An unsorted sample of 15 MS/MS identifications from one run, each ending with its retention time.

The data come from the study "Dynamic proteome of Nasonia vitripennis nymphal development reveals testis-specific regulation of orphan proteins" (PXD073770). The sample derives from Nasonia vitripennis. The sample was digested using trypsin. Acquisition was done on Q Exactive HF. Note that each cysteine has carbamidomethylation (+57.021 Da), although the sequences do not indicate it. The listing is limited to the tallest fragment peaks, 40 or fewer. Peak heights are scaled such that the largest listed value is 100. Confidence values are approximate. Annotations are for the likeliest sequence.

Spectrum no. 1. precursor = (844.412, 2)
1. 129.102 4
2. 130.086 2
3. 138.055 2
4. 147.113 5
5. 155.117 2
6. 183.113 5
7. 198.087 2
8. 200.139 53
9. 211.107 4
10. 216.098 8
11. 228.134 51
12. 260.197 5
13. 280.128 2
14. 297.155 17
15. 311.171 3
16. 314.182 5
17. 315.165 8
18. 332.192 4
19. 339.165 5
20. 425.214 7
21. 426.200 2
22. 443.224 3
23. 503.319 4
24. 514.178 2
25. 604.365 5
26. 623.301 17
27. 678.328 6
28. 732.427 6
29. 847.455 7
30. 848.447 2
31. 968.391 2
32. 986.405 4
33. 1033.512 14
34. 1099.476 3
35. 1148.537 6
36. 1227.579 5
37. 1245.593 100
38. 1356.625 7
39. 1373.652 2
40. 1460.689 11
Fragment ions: y1 +K = 147.11, y2 +L = 260.20, y5 +SGV = 503.32, y6 +T = 604.37, y7 +Q = 732.43, y8 +D = 847.46, y10 +GE = 1033.51, y11 +D = 1148.54, y12 +P = 1245.59, y12^2 = 623.30, y13 +Q = 1373.65, y14 +S = 1460.69, b2 +NL = 228.13, b3 +S = 315.17, b4 +Q = 443.22, y1-H2O = 129.10, y1-NH3 = 130.09, y12-H2O = 1227.58, y13-NH3 = 1356.63, y13-H2O^2 = 678.33, b2-NH3 = 211.11, b3-H2O = 297.16, b4-H2O = 425.21, b4-NH3 = 426.20, a2 = 200.14, int(SQ-H2O) = 198.09, int(SQ) = 216.10, int(PDGED) = 514.18
Hits:
1) NLSQPDGEDQTSGVLK, probability 99%
RT: 39.5 min

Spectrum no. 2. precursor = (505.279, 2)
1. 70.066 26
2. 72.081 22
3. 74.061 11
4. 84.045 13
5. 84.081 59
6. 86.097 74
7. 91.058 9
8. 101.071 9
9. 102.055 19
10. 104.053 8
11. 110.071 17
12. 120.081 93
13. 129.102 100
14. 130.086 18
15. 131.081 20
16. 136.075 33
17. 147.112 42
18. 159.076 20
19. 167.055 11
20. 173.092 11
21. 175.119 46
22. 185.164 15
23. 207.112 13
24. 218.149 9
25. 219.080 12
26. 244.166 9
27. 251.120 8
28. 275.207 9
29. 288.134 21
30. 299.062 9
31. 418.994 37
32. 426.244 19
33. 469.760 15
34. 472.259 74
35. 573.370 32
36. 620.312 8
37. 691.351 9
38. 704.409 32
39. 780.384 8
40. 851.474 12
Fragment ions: y1 +K = 147.11, y2 +K = 275.21, y5 +GQL = 573.37, y6 +M = 704.41, y7 +F = 851.47, y7^2 = 426.24, y8^2 +S = 469.76, b2 +AS = 159.08, y1-H2O = 129.10, y1-NH3 = 130.09, b3-H2O = 288.13, a2 = 131.08, Q-NH3 immonium = 84.05, K-NH3 immonium = 84.08, L/I immonium = 86.10, Q immonium = 101.07, M immonium = 104.05, F immonium = 120.08
Hits:
1) ASFMGQLKK, probability 99%
RT: 28.8 min

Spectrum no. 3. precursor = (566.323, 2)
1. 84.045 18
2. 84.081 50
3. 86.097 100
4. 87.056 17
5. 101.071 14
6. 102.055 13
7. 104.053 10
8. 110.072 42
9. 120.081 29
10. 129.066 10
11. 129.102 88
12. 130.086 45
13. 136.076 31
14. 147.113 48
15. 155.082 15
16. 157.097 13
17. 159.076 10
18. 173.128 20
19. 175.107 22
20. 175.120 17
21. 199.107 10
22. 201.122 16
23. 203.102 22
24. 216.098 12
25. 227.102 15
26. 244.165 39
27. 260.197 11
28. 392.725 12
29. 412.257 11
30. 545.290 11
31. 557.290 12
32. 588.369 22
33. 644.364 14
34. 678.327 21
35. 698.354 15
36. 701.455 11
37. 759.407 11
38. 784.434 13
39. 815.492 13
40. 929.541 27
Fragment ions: y1 +K = 147.11, y2 +I = 260.20, y5 +NTL = 588.37, y6 +I = 701.46, y7 +N = 815.49, y8 +N = 929.54, b2 +TT = 203.10, y1-H2O = 129.10, y1-NH3 = 130.09, a2 = 175.11, K-NH3 immonium = 84.08, L/I immonium = 86.10, N immonium = 87.06
Hits:
1) TTNNINTLIK, probability 99%
RT: 41.8 min

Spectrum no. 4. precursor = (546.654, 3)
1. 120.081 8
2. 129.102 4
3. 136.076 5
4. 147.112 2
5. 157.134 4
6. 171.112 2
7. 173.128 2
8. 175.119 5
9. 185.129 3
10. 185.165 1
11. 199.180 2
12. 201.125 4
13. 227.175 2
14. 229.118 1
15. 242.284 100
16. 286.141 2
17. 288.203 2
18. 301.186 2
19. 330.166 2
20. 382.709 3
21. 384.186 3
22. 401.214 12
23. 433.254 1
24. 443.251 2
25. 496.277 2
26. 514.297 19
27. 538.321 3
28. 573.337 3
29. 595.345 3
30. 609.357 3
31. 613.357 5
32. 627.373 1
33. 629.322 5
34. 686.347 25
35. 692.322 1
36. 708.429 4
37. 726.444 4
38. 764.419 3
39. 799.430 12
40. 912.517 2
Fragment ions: y1 +R = 175.12, y3 +PE = 401.21, y4 +I = 514.30, y5 +D = 629.32, y6 +G = 686.35, y7 +L = 799.43, y8 +L = 912.52, b2 +LA = 185.13, b6 = 613.36, b7 +L = 726.44, y3-NH3 = 384.19, b6-H2O = 595.35, b7-H2O = 708.43, a2 = 157.13, int(LGD) = 286.14, int(TVE) = 330.17, int(TVEL) = 443.25
Hits:
1) LAVTVELLLGDIPER, probability 99%
RT: 86.3 min

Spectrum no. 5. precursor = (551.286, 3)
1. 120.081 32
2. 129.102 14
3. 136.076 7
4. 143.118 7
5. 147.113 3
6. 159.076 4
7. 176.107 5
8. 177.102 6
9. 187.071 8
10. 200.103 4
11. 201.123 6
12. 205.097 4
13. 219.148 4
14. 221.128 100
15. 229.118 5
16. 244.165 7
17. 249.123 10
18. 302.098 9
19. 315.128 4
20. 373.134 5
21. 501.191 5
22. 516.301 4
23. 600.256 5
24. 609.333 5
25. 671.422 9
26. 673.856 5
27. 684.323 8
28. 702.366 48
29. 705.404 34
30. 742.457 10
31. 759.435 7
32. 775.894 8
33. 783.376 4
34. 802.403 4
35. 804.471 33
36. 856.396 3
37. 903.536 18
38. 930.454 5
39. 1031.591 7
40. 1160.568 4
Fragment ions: y1 +K = 147.11, y2 +P = 244.17, y6 = 705.40, y7 +V = 804.47, y8 +V = 903.54, y9 +Q = 1031.59, y9^2 = 516.30, y11^2 +DA = 609.33, y12^2 +E = 673.86, y13^2 +G = 702.37, y14^2 +F = 775.89, b2 +TF = 249.12, y1-H2O = 129.10, a2 = 221.13, int(GT) = 159.08, int(FG-CO) = 177.10, int(GE) = 187.07, int(AQ) = 200.10, int(FG) = 205.10, int(GED) = 302.10, int(DAQ) = 315.13, int(GEDA) = 373.13, F immonium = 120.08
Hits:
1) TFGEDAQVVGTRFPK, probability 99%
RT: 50.0 min

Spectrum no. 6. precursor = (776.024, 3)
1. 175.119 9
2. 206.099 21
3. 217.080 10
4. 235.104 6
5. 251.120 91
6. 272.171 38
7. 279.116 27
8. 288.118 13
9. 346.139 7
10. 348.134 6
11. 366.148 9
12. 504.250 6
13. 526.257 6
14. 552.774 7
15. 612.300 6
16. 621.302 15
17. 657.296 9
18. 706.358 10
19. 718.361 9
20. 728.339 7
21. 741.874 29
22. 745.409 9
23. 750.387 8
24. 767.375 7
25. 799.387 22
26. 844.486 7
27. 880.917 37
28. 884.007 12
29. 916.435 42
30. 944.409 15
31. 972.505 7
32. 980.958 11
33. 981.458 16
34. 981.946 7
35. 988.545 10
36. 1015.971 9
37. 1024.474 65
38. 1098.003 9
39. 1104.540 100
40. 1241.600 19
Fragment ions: y1 +R = 175.12, y4 +NNT = 504.25, y6 +FV = 750.39, y9 +PQE = 1104.54, y9^2 = 552.77, y10 +H = 1241.60, y10^2 = 621.30, y12^2 +GL = 706.36, y13^2 +A = 741.87, y14^2 +D = 799.39, y15^2 +Y = 880.92, y16^2 +A = 916.44, y17^2 +E = 980.96, y18^2 +S = 1024.47, y19^2 +F = 1098.00, b2 +MF = 279.12, b3 +S = 366.15, y10-H2O^2 = 612.30, b3-H2O = 348.13, a2 = 251.12, int(SE) = 217.08, int(SEA) = 288.12, y17^2 iso1 = 981.46
Hits:
1) MFSEAYDAGLHPQEFVNNTR, probability 99%
RT: 64.3 min

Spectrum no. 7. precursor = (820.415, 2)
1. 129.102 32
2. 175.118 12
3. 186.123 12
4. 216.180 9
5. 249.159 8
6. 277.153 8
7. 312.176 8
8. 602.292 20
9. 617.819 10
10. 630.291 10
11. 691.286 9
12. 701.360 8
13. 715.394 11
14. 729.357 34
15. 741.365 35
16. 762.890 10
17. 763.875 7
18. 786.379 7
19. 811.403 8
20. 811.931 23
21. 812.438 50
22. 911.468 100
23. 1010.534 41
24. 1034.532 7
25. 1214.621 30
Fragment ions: y1 +R = 175.12, y2 +H = 312.18, y6 = 741.37, y8 +GI = 911.47, y9 +V = 1010.53, y11^2 +SH = 617.82, y13^2 +YE = 763.88, b2 +IY = 277.15, b5 +ESH = 630.29, b6 +V = 729.36, b7 +G = 786.38, a2 = 249.16, a5 = 602.29, a6 = 701.36, precursor-H2O^2 = 811.40
Hits:
1) IYESHVGIATQEHR, probability 99%
RT: 22.9 min

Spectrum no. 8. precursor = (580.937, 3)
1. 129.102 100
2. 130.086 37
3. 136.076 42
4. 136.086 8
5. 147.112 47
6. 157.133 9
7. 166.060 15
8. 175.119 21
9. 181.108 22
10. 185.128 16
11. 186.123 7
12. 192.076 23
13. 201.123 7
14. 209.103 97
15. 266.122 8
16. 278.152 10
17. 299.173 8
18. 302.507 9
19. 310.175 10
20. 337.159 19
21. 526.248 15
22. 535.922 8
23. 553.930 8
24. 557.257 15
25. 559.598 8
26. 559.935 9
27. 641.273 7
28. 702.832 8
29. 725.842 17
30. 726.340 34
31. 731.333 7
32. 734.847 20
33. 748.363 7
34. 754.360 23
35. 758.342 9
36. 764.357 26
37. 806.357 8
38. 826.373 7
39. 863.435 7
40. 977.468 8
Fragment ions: y1 +K = 147.11, y2 +Y = 310.18, y4 +ES = 526.25, y5 +D = 641.27, y6 +L = 754.36, y13^3 = 557.26, b2 +AH = 209.10, b3 +Q = 337.16, y1-H2O = 129.10, y1-NH3 = 130.09, y12-NH3^2 = 758.34, y13-H2O^2 = 826.37, a2 = 181.11, precursor-CH4SO^3 = 559.60, int(HQ) = 266.12, Y immonium = 136.08, precursor-CH4SO^3 iso1 = 559.94
Hits:
1) AHQLM[+15.9949]M[+15.9949]DKLDESYK, probability 99%
RT: 21.8 min

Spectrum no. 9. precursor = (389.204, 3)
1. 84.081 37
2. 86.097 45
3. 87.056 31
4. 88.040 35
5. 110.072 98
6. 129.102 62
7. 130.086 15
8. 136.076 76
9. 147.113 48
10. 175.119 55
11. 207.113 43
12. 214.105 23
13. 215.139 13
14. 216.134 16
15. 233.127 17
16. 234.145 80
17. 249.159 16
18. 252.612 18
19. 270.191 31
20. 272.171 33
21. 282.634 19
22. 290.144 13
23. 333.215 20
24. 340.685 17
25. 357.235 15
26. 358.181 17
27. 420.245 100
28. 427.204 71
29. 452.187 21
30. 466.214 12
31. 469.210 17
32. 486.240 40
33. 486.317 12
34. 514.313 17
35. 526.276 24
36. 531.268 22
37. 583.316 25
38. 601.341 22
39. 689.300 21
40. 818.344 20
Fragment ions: y1 +K = 147.11, y2 +S = 234.15, y3 +V = 333.22, y4 +S = 420.25, y5 +Y = 583.32, y6^2 +P = 340.69, y9^2 +SRQ = 526.28, b3 +NSR = 358.18, b4 +Q = 486.24, y1-H2O = 129.10, y1-NH3 = 130.09, y2-H2O = 216.13, b4-NH3 = 469.21, a1 = 87.06, K-NH3 immonium = 84.08, Y immonium = 136.08
Hits:
1) NSRQPYSVSK, probability 99%
RT: 12.2 min

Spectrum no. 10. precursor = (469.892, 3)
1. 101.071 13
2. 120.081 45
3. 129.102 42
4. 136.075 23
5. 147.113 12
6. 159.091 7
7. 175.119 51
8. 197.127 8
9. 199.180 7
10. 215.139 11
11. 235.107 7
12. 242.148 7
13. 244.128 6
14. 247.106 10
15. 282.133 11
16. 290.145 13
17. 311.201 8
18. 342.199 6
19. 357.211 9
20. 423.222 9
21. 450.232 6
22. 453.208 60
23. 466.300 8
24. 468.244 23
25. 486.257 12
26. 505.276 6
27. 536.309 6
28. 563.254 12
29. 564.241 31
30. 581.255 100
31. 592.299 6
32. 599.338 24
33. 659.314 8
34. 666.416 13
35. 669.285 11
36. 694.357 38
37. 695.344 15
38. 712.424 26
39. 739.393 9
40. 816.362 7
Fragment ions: y1 +K = 147.11, y3 +FE = 423.22, y5 +DM = 669.29, y6 +F = 816.36, b4 = 505.28, b5 +S = 592.30, y1-H2O = 129.10, F immonium = 120.08, Y immonium = 136.08
Hits:
1) KYNVSFDMFEK, probability 99%
RT: 60.2 min

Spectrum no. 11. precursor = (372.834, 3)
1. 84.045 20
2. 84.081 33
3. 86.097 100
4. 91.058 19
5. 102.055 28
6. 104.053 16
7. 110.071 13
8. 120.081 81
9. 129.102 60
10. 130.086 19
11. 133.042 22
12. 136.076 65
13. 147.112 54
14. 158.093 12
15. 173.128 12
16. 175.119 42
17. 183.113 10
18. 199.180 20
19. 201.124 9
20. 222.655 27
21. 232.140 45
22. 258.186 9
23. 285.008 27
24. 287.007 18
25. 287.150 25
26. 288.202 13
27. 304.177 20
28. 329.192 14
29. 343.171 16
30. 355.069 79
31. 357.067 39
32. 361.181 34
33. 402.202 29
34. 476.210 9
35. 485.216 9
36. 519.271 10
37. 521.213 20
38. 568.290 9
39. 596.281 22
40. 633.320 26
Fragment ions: y1 +R = 175.12, y2 +G = 232.14, y3 +E = 361.18, y4 +C = 521.21, y7^2 +RYE = 485.22, b2 +FR = 304.18, b4 +YE = 596.28, y1-NH3 = 158.09, y3-H2O = 343.17, y7-H2O^2 = 476.21, b2-NH3 = 287.15, a4 = 568.29, E-H2O immonium = 84.05, E immonium = 102.06, F immonium = 120.08, C(cam) immonium = 133.04, Y immonium = 136.08
Hits:
1) FRYECEGR, probability 99%
RT: 18.8 min

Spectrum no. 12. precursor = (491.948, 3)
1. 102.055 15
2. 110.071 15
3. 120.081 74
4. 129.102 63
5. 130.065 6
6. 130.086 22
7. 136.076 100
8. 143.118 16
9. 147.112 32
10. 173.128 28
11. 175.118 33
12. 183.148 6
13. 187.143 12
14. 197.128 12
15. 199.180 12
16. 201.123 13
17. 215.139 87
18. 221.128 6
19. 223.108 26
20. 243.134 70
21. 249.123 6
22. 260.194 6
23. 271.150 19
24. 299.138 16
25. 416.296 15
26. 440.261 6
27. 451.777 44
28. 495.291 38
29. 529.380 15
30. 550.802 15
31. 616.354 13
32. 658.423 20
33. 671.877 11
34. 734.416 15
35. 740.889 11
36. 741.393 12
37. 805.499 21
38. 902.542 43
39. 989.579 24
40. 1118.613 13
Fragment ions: y1 +R = 175.12, y3 +IK = 416.30, y4 +I = 529.38, y5 +E = 658.42, y6 +F = 805.50, y7 +P = 902.54, y7^2 = 451.78, y8 +S = 989.58, y8^2 = 495.29, y9 +E = 1118.61, y10^2 +L = 616.35, b2 +IE = 243.13, y9-H2O^2 = 550.80, y11-H2O^2 = 671.88, a2 = 215.14, E immonium = 102.06, F immonium = 120.08
Hits:
1) IELESPFEIIKR, probability 99%
RT: 73.9 min

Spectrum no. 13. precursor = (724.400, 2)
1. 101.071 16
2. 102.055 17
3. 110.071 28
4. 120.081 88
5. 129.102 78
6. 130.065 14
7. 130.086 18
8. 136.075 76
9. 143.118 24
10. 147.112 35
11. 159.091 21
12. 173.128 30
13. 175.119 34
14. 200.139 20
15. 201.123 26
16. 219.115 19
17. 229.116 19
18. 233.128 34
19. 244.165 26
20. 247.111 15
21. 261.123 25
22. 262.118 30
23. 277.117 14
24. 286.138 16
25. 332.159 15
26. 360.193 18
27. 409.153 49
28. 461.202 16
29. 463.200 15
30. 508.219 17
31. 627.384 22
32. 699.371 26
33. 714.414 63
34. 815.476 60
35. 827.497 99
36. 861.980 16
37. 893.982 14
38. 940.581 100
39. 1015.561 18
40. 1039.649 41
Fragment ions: y1 +R = 175.12, y5 = 627.38, y6 +S = 714.41, y7 +I = 827.50, y8 +I = 940.58, y9 +V = 1039.65, b2 +FN = 262.12, b3 +M[+15.9949] = 409.15, b4 +V = 508.22, int(IS-CO) = 173.13, int(IS) = 201.12, int(M[+15.9949]V-CO) = 219.12, int(M[+15.9949]V) = 247.11, int(M[+15.9949]VI) = 360.19, E immonium = 102.06, F immonium = 120.08
Hits:
1) FNM[+15.9949]VIISPILER, probability 99%
RT: 77.5 min

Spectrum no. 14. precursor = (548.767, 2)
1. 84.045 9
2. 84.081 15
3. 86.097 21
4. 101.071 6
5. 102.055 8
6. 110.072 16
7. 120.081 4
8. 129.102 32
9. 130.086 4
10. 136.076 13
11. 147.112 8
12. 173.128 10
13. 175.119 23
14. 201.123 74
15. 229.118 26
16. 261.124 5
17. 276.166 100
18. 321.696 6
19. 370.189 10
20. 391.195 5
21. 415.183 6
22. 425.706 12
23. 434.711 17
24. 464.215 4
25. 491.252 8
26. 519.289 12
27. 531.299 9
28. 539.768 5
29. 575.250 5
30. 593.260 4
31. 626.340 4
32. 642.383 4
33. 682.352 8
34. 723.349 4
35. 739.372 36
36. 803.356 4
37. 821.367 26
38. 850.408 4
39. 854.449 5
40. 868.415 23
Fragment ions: y1 +R = 175.12, y2 +T = 276.17, y3 +D = 391.20, y4 +K = 519.29, y5 +Y = 682.35, y6 +G = 739.37, y6^2 = 370.19, y7 +E = 868.42, y7^2 = 434.71, y8^2 +L = 491.25, b2 +DL = 229.12, b4 +EG = 415.18, b7 +YKD = 821.37, y7-H2O = 850.41, y7-H2O^2 = 425.71, b7-H2O = 803.36, a2 = 201.12, int(GYKD) = 464.22, E-H2O immonium = 84.05, K-NH3 immonium = 84.08, L/I immonium = 86.10, E immonium = 102.06, Y immonium = 136.08
Hits:
1) DLEGYKDTR, probability 99%
RT: 21.1 min

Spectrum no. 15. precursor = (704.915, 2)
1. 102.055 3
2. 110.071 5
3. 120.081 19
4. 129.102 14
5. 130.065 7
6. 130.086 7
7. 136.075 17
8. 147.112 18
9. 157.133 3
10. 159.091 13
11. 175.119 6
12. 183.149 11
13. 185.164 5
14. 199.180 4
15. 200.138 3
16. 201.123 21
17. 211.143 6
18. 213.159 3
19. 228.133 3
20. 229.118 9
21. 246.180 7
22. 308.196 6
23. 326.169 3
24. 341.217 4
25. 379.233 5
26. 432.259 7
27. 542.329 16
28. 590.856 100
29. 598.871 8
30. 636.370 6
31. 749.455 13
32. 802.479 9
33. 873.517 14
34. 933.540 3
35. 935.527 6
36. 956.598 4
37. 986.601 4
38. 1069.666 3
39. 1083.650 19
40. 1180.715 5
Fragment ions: y1 +K = 147.11, y2 +V = 246.18, y3 +W = 432.26, y7 = 802.48, y8 +A = 873.52, y9 +I = 986.60, y10 +P = 1083.65, y10^2 = 542.33, y11 +P = 1180.72, y11^2 = 590.86, b2 +DL = 229.12, b3 +P = 326.17, y1-H2O = 129.10, y1-NH3 = 130.09, a2 = 201.12, int(LP-CO) = 183.15, int(LP) = 211.14, int(LPP) = 308.20, int(PPIA) = 379.23, W immonium = 159.09
Hits:
1) DLPPIAGSIIWVK, probability 99%
RT: 85.8 min